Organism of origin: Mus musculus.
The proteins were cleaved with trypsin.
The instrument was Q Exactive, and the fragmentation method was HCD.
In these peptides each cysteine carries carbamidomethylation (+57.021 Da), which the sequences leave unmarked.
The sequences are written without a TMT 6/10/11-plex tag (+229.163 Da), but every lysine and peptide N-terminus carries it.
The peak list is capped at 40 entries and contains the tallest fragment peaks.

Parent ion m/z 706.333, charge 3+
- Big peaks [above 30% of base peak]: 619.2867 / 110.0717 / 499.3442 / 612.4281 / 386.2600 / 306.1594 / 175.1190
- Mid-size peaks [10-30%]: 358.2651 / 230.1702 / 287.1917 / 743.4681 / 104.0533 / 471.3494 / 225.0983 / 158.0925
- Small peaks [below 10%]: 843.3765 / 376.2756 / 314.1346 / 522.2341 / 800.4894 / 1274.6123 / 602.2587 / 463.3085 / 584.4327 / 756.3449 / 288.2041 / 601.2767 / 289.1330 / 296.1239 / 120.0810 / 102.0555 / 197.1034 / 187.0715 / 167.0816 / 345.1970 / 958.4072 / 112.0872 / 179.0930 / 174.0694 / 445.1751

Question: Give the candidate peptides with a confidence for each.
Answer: GVIIMGEDDDSHPSEMR (99%)

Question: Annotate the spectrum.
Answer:
175.1190	y1 +R
306.1594	y2 +M
522.2341	y4 +SE
619.2867	y5 +P
756.3449	y6 +H
843.3765	y7 +S
958.4072	y8 +D
287.1917	b1 +G
386.2600	b2 +V
499.3442	b3 +I
612.4281	b4 +I
743.4681	b5 +M
800.4894	b6 +G
1274.6123	b10
158.0925	y1-NH3
289.1330	y2-NH3
601.2767	y5-H2O
602.2587	y5-NH3
358.2651	a2
471.3494	a3
584.4327	a4
187.0715	internal-GE
197.1034	internal-SH-CO
225.0983	internal-SH
296.1239	internal-PSE-H2O
314.1346	internal-PSE
445.1751	internal-PSEM
102.0555	Imm-E
104.0533	Imm-M
110.0717	Imm-H
112.0872	Imm-R-NH3
230.1702	cleaved tag

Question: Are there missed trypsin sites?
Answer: The peptide contains none.

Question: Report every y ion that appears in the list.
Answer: y1, y2, y4, y5, y6, y7 and y8.